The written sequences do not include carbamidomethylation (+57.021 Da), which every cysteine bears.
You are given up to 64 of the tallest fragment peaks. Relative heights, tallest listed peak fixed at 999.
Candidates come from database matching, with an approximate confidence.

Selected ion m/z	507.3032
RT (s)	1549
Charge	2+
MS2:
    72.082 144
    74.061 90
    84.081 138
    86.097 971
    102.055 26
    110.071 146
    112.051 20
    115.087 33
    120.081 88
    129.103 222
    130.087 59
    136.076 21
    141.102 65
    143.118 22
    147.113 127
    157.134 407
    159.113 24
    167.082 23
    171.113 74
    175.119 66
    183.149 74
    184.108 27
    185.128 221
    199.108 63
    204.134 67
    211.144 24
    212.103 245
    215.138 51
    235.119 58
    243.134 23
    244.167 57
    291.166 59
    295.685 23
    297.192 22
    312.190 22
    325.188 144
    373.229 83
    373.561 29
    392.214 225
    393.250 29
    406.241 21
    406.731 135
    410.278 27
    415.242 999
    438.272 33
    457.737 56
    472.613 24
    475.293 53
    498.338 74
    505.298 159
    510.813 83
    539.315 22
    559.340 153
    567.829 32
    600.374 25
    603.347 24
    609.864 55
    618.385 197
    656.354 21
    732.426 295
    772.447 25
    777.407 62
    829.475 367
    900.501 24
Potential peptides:
1. LAPNLLTSGK (prob. 99%)
Mods: none
Formula: C45H80N12O14
Monoisotopic mass: 1012.5917 Da
Mass error: +0.1 ppm
Bonds covered: 8 of 9
Protein: DNA-directed RNA polymerase I subunit RPA34 (POLR1G, O15446)
Taxon: Homo sapiens
Observed mass: 1012.592 Da
Residues the ladder does not order: L1-A2
Labelled peaks: Imm-T (74.06) | Imm-K-NH3 (84.08) | Imm-L/I (86.10) | y1-H2O+ (129.10) | y1-NH3+ (130.09) | y1+ (147.11) | a2+ (157.13) | int(PN-CO) (184.11) | b2+ (185.13) | y2+ (204.13) | int(PN) (212.10) | int(LT) (215.14) | y3+ (291.17) | int(PNL) (325.19) | y4+ (392.21) | y8-H2O++ (406.24) | y8-NH3++ (406.73) | y8++ (415.24) | int(PNLL) (438.27) | y5+ (505.30) | int(PNLLT) (539.32) | y6-H2O+ (600.37) | y6+ (618.39) | y7+ (732.43) | y8+ (829.48)

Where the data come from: The sample originates from Homo sapiens. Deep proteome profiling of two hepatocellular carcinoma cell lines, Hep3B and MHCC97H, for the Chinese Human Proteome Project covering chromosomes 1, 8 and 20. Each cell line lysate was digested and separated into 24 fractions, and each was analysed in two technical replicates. The sample: run type: fraction series; strain: Hep3B; material: cells; health: hepatocellular carcinoma; method: Q Exactive, data-dependent LC-MS/MS; fraction: fraction 12. Which fragmentation method? HCD.